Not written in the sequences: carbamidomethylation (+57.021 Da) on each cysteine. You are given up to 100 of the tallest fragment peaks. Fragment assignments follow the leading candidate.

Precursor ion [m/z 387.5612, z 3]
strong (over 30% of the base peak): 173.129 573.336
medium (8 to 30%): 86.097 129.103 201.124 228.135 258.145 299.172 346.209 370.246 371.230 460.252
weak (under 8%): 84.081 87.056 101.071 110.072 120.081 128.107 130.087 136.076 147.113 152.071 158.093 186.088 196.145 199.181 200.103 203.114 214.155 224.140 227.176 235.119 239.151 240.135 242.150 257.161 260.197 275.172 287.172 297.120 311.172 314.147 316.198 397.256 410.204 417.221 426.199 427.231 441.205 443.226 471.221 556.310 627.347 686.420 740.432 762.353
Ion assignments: no assignments
Possible peptides: no reliable match

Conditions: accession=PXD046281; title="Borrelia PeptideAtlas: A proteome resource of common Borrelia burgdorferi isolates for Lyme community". This one is from Borreliella burgdorferi. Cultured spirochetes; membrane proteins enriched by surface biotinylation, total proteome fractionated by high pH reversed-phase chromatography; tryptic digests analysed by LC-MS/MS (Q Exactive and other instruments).